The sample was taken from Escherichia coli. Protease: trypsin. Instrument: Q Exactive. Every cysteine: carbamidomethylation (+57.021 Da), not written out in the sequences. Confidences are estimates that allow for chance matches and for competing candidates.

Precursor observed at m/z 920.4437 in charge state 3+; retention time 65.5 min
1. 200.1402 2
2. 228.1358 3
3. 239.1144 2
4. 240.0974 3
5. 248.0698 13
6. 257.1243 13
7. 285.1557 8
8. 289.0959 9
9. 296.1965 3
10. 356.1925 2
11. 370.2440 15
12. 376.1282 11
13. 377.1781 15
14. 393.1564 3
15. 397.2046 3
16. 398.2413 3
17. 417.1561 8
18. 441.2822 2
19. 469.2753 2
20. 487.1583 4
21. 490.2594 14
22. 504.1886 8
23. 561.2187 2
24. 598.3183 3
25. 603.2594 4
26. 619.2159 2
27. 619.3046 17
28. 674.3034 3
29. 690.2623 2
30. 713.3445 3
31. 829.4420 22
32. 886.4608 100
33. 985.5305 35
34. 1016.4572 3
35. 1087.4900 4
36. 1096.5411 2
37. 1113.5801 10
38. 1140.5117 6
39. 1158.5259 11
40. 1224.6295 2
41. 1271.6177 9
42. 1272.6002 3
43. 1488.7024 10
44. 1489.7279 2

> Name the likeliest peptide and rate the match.
GGLGLAEDTSDAAISCQQVGPIELSDR [high]

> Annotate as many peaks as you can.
{"y3+": 377.1781, "y4+": 490.2594, "y5+": 619.3046, "y7+": 829.4420, "y8+": 886.4608, "y9+": 985.5305, "y10+": 1113.5801, "y13+": 1488.7024, "b3+": 228.1358, "b4+": 285.1557, "b5+": 398.2413, "b6+": 469.2753, "b7+": 598.3183, "b8+": 713.3445, "b11+": 1016.4572, "b12+": 1087.4900, "b13+": 1158.5259, "b14+": 1271.6177, "y11-NH3+": 1224.6295, "b13-H2O+": 1140.5117, "a3+": 200.1402, "a5+": 370.2440, "a6+": 441.2822, "SC internal": 248.0698, "QQ internal": 257.1243, "CQ internal": 289.0959, "QQV internal": 356.1925, "SCQ internal": 376.1282, "GPIE internal": 397.2046, "CQQ internal": 417.1561, "SCQQ internal": 504.1886}

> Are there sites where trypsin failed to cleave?
Missed cleavages: none.

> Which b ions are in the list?
b3, b4, b5, b6, b7, b8, b11, b12, b13 and b14.

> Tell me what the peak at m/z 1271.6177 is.
It is b14+ at m/z 1271.6177: the first 14 residues (GGLGLAEDTSDAAI), charge 1+.